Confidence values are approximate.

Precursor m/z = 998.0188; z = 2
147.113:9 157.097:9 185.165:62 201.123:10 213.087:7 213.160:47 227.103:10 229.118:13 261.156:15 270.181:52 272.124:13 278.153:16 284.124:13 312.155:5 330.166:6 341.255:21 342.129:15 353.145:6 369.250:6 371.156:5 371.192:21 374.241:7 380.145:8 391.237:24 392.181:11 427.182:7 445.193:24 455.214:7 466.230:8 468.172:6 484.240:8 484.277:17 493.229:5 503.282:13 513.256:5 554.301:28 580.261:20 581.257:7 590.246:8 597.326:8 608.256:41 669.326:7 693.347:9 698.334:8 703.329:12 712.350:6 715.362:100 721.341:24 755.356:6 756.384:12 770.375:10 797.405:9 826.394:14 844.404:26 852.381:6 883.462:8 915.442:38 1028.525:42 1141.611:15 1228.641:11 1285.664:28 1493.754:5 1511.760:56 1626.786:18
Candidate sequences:
1) IVGVDPEGSILAEPDELNK - secure, 99%
Modified residues: none
Calculated mass: 1994.0208 Da
Mass error: +1.1 ppm
Bonds covered: 15 of 18
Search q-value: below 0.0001
From protein: Cystathionine beta-synthase (LOC127378551, A0A8C4F3S7)
Residues: 306-324
Organism: Dicentrarchus labrax
Measured neutral mass: 1994.023 Da
Stretches of unproven order: I1-V2, P6-E7, P14-D15
Peaks accounted for:
147.113	y1
261.156	y2
374.241	y3
503.282	y4
715.362	y6
844.404	y7
915.442	y8
1028.525	y9
1141.611	y10
1228.641	y11
1285.664	y12
1511.760	y14
756.384	y14++
1626.786	y15
213.160	b2
270.181	b3
369.250	b4
484.277	b5
698.334	y6-NH3
826.394	y7-H2O
1493.754	y14-H2O
185.165	a2
341.255	a4
157.097	VG internal
201.123	SI internal
213.087	DP internal
227.103	PE internal
272.124	GVD internal
284.124	PEG internal
312.155	VDP internal
342.129	DPE internal
371.156	PEGS internal
371.192	VGVD internal
455.214	PDEL internal
484.240	PEGSI internal
597.326	PEGSIL internal

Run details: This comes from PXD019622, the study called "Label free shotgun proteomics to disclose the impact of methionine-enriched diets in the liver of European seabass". The specimen is from Dicentrarchus labrax. Recorded for this sample: material: liver; time: 85 days of feeding. enzyme=trypsin. The peptides were measured on Q Exactive.